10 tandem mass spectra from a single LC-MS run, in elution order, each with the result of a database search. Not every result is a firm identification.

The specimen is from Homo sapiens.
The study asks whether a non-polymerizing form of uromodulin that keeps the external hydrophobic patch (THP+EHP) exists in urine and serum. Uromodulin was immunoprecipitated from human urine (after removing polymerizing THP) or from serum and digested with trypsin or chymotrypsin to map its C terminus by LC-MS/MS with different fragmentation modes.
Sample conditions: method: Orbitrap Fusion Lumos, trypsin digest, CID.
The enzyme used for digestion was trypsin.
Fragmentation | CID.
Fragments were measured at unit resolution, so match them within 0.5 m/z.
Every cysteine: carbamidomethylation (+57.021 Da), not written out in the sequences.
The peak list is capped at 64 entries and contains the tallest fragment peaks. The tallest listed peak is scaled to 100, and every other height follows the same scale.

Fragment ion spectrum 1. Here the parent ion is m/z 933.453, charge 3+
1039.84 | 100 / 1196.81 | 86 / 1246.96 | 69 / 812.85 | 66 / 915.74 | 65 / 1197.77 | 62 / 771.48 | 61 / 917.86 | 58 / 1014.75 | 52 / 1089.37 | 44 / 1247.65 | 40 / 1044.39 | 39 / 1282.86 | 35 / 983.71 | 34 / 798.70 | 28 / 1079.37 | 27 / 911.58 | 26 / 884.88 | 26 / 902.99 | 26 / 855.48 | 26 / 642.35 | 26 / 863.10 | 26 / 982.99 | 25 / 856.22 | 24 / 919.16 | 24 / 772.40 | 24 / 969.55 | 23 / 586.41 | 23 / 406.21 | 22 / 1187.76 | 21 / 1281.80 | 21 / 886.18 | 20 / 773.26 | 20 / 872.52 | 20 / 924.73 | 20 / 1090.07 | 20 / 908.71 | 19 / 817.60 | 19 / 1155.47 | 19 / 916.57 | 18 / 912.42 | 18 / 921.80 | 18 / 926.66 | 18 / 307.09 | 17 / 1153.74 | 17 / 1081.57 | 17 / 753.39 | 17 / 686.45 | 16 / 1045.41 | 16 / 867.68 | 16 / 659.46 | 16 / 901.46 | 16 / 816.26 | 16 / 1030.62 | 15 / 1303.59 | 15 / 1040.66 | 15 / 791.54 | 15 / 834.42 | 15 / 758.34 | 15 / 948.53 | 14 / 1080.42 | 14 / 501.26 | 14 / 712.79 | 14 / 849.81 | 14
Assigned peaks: -
Sequence: unknown

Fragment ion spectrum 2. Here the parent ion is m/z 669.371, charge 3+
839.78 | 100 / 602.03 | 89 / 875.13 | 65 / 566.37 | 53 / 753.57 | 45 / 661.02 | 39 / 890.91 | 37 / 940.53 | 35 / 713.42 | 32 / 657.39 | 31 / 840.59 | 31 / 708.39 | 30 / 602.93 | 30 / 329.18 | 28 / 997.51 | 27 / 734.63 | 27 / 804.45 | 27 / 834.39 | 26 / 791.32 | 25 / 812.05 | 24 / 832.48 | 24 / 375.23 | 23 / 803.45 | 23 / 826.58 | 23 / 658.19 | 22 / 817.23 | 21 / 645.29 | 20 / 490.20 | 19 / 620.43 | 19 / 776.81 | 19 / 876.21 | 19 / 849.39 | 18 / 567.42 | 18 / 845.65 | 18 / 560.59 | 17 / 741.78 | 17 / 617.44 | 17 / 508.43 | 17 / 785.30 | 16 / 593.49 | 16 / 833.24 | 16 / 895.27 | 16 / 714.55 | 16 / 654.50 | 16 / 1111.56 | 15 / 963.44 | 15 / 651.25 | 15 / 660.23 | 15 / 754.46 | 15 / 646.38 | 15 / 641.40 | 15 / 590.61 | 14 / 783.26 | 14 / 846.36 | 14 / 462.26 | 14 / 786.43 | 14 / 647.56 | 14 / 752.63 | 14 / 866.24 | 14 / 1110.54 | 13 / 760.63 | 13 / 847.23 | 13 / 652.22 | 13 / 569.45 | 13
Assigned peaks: b3+ (329.18), y5+ (566.37), y5+ isotope (567.42), y12++ (657.39), y6+ (713.42), y6+ isotope (714.55), y15++ (791.32), y7+ (826.58), y16++ (839.78), y17++ (875.13)
Sequence: CPAPPVAGPSVFLFPPKPK 0.75

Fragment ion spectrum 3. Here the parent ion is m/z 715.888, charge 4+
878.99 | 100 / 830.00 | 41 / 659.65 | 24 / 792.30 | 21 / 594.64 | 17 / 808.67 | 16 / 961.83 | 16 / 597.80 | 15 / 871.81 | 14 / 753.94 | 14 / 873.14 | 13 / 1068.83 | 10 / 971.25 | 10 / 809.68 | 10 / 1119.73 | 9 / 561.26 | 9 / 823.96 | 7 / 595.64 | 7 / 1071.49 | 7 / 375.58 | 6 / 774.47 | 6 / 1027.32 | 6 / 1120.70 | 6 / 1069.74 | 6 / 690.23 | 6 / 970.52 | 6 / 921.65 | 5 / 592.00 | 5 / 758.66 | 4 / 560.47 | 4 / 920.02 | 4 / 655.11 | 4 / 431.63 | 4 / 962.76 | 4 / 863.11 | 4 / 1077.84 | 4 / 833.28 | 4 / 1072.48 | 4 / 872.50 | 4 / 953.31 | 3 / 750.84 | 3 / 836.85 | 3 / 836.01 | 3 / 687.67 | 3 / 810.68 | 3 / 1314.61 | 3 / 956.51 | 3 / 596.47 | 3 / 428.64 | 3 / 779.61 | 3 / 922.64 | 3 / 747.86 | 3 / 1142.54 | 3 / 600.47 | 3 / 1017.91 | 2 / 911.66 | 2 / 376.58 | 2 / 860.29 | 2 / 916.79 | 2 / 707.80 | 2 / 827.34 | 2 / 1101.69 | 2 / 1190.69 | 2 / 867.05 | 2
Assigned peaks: y5+ (594.64), y5+ isotope (595.64), y17+++ (597.80), b14++ (779.61), y7+ (808.67), b15++ (836.01), y16++ (860.29), b16++ (871.81), b17++ (920.02), y8+ (921.65), y8+ isotope (922.64), y18++ (953.31), b8+ (956.51), b18-H2O++ (961.83), b18++ (970.52), b19++ (1027.32), b20-H2O++ (1068.83), b9+ (1071.49), b9+ isotope (1072.48), b20++ (1077.84), y10+ (1119.73), y10+ isotope (1120.70), b10+ (1142.54), y11+ (1190.69), b12+ (1314.61)
Sequence: N(deam)LFLNHSEN(deam)ATAKDIAPTLTLYVGKK 0.65 or NLFLN(deam)HSEN(deam)ATAKDIAPTLTLYVGKK 0.30
The doubt is over which residue is modified.

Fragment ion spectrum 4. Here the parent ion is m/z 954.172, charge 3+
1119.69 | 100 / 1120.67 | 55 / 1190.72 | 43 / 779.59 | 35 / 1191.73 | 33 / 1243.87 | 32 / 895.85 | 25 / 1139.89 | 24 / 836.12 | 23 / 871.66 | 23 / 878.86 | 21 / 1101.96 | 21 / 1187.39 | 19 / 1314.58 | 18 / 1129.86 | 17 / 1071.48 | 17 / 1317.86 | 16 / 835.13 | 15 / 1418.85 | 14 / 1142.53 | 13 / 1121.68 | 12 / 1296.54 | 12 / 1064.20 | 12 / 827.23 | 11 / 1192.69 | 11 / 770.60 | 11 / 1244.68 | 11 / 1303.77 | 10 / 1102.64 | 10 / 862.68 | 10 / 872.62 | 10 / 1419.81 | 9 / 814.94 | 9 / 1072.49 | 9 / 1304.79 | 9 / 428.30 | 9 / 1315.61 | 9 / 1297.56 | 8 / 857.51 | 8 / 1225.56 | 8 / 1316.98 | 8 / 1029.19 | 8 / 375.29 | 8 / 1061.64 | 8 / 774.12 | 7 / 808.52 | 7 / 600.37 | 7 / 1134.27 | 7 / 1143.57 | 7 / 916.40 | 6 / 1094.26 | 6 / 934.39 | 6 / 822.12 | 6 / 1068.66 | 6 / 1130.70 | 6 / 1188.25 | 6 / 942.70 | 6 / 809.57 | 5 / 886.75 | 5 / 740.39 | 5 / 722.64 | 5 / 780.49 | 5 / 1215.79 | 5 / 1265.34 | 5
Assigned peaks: b3+ (375.29), b6+ (740.39), b14-H2O++ (770.60), y14++ (774.12), b14++ (779.59), y7+ (808.52), b15++ (836.12), b16++ (871.66), y24+++ (878.86), y17++ (895.85), b20-H2O++ (1068.66), b9+ (1071.48), b9+ isotope (1072.49), y10-NH3+ (1102.64), y10+ (1119.69), y10+ isotope (1120.67), y21++ (1129.86), b21++ (1134.27), b10+ (1142.53), b10+ isotope (1143.57), y22++ (1187.39), y11+ (1190.72), y11+ isotope (1191.73), b22++ (1215.79), b11-H2O+ (1225.56), y23++ (1243.87), b23++ (1265.34), b12-H2O+ (1296.54), y12+ (1303.77), y12+ isotope (1304.79), b12+ (1314.58), b12+ isotope (1315.61), y13+ (1418.85), y13+ isotope (1419.81)
Sequence: NLFLN(deam)HSEN(deam)ATAKDIAPTLTLYVGKK 0.85 or N(deam)LFLNHSEN(deam)ATAKDIAPTLTLYVGKK 0.05
The doubt is over which residue is modified.
PTMs: deamidation on N5 and deamidation on N9
Share of listed intensity explained: 69%
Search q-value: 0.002

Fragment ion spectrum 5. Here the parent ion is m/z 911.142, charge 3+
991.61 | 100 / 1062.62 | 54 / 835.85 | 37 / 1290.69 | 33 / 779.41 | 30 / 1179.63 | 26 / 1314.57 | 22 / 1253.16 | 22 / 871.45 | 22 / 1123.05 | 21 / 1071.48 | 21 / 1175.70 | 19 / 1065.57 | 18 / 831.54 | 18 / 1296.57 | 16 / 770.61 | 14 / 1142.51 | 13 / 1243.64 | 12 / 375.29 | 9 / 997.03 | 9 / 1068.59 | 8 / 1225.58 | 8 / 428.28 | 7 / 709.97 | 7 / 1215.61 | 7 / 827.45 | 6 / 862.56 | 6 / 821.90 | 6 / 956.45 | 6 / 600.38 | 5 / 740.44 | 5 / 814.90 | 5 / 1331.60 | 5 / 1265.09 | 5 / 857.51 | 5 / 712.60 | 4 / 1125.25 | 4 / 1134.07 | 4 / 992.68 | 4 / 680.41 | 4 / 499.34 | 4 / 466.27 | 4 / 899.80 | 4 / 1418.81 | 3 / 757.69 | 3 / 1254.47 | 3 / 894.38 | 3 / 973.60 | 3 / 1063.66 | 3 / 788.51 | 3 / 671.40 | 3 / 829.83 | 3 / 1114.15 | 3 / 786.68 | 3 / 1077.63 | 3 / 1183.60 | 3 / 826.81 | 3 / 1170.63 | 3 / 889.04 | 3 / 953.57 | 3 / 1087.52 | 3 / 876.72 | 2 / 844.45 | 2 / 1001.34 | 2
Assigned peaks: b3+ (375.29), y4+ (466.27), y6+ (680.41), y13++ (709.97), y16++ (831.54), b15++ or y23+++ (835.85), y17++ (889.04), y18++ (953.57), y9-H2O+ (973.60), y9+ (991.61), y9+ isotope (992.68), y19++ (997.03), y10+ (1062.62), y10+ isotope (1063.66), y20++ (1065.57), y21++ (1123.05), y11+ (1175.70), b11-NH3+ (1225.58), y23-H2O++ (1243.64), y12+ (1290.69), b12-NH3+ (1296.57), y13+ (1418.81)
Sequence: NLFLNHSEN(deam)ATAKDIAPTLTLYVGK 0.85
PTMs: deamidation on N9
Share of listed intensity explained: 56%

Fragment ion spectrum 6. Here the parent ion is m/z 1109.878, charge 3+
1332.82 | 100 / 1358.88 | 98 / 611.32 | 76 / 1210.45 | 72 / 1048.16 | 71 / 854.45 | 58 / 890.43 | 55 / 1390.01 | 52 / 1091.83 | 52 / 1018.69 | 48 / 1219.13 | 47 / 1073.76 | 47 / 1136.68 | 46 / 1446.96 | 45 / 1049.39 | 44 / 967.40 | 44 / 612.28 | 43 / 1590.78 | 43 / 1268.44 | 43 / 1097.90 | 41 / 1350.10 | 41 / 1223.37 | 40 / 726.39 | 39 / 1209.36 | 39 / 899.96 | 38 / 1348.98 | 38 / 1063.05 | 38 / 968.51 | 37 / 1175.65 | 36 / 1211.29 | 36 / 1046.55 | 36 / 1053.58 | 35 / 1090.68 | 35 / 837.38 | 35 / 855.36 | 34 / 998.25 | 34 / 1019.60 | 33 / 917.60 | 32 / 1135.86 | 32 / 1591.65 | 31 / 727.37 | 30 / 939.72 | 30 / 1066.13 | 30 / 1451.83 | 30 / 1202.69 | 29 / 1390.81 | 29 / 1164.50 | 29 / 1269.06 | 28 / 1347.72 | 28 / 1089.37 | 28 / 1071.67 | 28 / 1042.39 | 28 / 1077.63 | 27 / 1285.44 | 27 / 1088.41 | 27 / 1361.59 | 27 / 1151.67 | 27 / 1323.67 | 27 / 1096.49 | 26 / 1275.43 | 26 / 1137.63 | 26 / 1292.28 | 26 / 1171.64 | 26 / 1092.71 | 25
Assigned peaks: y4+ (611.32), y5+ (726.39), y6+ (854.45), y6+ isotope (855.36), b8+ (890.43), y7+ (967.40), b9+ (1018.69), b9+ isotope (1019.60), y17++ (1063.05), b10-H2O+ (1071.67), y8-H2O+ (1077.63), b21-H2O++ (1171.64), b11+ (1202.69), y9+ (1210.45), y9+ isotope (1211.29), y20++ (1219.13), y21++ (1268.44), b23-H2O++ (1292.28), y22-H2O++ (1323.67), y22++ (1332.82), b24++ (1358.88), y23++ (1390.01), y24++ (1446.96), b25++ (1451.83), b27++ (1590.78)
Sequence: LASYLDKVQALEEANNDLEN(deam)KIQDWYDK via the M+1 peak 0.85
PTMs: deamidation on N20
Share of listed intensity explained: 46%

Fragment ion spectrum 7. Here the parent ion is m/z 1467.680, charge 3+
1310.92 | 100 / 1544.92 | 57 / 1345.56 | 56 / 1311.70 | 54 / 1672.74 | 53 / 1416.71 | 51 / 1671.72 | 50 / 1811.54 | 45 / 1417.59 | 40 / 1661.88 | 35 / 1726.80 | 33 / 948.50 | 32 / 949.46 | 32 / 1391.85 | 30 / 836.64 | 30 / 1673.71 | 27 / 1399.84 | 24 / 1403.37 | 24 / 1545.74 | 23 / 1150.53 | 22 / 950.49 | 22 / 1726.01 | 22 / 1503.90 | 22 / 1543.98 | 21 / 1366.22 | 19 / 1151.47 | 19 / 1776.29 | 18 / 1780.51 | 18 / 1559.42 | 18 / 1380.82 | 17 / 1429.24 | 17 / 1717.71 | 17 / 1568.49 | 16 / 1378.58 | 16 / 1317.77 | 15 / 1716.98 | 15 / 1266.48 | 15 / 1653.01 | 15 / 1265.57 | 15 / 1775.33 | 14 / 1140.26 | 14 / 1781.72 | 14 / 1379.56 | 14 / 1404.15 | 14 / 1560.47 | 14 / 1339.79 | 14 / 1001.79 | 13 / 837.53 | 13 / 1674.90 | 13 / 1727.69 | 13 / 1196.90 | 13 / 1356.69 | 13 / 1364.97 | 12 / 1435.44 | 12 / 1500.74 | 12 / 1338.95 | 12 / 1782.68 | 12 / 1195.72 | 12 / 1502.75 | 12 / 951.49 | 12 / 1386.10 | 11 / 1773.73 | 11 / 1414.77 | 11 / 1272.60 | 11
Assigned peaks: y15++ (836.64), y8+ (948.50), y18++ (1001.79), y20++ (1140.26), y10+ (1150.53), y10+ isotope (1151.47), y11+ or b11+ (1265.57), y23++ (1310.92), y36+++ (1345.56), b24-H2O++ (1356.69), y12+ (1378.58), y12+ isotope (1379.56), y37+++ (1399.84), y25++ (1403.37), y29++ (1661.88), y15+ (1671.72), y15+ isotope (1672.74), y31++ (1776.29), y32++ (1811.54)
Sequence: GFYPSDIAVEWESN(deam)GQPEN(deam)NYKTTPPVLDSDGSFFLYSK 0.30 or GFYPSDIAVEWESN(deam)GQPENN(deam)YKTTPPVLDSDGSFFLYSK 0.20 or GFYPSDIAVEWESNGQPEN(deam)NYKTTPPVLDSDGSFFLYSK via the M+1 peak 0.15 or GFYPSDIAVEWESNGQPENN(deam)YKTTPPVLDSDGSFFLYSK via the M+1 peak 0.10

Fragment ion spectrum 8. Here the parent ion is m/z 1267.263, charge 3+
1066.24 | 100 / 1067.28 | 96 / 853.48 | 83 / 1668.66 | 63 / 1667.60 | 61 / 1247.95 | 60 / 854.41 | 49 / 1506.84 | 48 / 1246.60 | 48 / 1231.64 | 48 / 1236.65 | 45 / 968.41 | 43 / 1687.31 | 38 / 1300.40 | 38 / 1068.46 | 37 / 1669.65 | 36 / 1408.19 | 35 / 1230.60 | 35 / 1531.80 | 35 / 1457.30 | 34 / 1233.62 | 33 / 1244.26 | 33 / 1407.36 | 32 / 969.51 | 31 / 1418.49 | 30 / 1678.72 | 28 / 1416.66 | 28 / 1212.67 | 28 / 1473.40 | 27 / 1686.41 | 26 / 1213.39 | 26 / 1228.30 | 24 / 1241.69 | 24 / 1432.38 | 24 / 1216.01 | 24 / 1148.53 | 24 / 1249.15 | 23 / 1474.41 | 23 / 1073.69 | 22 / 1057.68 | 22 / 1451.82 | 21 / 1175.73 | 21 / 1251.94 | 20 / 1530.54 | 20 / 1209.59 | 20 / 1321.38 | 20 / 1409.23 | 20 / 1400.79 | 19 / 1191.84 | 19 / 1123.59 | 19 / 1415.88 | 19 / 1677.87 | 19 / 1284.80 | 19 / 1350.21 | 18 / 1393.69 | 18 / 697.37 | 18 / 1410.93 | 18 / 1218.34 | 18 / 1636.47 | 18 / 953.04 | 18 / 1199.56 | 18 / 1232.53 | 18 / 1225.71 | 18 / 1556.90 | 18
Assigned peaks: y6+ (697.37), y8+ (853.48), y8+ isotope (854.41), y9+ (968.41), y9+ isotope (969.51), y18-H2O++ (1057.68), y18++ (1066.24), b11+ (1199.56), b32+++ (1218.34), y11+ (1230.60), y32+++ (1233.62), y22++ (1300.40), y23++ (1350.21), y24++ or b24-H2O++ (1407.36), y12+ (1416.66), y25++ (1457.30), y26++ (1506.84), y13+ (1531.80), y28++ (1636.47), b15+ (1667.60), b15+ isotope (1668.66), y29-H2O++ (1677.87), y14+ (1678.72)
Sequence: TPEVTCVVVDVSHEDPEVQFN(deam)WYVDGVEVHNAK via the M+1 peak 0.65 or TPEVTCVVVDVSHEDPEVQ(deam)FNWYVDGVEVHNAK via the M+1 peak 0.25

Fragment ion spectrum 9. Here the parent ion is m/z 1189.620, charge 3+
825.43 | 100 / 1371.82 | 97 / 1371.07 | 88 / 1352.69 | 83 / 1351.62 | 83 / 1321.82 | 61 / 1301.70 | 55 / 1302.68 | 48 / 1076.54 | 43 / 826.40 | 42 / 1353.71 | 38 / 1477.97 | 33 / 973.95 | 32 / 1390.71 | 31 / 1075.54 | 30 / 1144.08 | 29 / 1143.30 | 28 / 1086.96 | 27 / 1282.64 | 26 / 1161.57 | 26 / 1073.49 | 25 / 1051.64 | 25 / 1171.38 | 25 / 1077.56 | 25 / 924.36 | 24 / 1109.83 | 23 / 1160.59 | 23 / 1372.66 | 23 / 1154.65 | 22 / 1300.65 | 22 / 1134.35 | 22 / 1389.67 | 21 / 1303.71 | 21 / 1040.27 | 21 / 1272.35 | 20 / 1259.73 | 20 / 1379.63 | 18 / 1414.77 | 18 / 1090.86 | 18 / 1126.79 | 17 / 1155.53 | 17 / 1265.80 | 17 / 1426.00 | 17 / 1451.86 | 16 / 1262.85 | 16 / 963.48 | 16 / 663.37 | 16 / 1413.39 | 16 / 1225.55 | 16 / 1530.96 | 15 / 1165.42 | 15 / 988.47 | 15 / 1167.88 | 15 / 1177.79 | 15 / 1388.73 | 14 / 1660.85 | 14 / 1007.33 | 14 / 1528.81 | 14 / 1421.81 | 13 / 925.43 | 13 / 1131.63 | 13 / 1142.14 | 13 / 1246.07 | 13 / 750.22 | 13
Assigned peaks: -
Sequence: no peptide assigned

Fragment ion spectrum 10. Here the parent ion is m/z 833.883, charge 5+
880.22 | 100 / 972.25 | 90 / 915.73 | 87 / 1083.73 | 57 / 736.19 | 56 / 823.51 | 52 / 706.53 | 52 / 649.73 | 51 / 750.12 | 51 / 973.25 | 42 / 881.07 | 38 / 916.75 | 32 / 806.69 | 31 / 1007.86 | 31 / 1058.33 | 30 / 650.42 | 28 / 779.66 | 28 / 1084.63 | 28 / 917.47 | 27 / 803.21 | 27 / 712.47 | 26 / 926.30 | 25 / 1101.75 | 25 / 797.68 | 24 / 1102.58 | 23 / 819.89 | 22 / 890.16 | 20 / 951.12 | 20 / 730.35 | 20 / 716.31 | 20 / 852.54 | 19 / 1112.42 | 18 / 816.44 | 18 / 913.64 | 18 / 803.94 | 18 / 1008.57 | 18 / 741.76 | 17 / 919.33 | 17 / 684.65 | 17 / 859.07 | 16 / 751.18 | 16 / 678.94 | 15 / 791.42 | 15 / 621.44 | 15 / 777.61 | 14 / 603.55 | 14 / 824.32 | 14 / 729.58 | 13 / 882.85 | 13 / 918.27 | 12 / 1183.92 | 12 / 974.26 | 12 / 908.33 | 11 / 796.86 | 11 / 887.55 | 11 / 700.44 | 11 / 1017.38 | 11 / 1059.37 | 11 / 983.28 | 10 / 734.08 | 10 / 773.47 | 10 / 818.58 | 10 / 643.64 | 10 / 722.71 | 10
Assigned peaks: y5+ (603.55), y13++ (706.53), y6+ (716.31), b13++ (734.08), y14++ (750.12), b14++ (777.61), y15++ (806.69), y16++ (880.22), y17++ (915.73), y18++ (972.25), y19++ (1007.86), y20++ or y30+++ (1058.33), y21++ (1101.75), b21++ (1112.42)
Sequence: QLVLKAPDKNVIFSPLSISTALAFLSLGAHN(deam)TTLTEILK 0.75 or QLVLKAPDKNVIFSPLSISTALAFLSLGAHNTTLTEILK via the M+1 peak 0.05
A deamidated peptide is hard to tell from a heavier isotope of the unmodified one.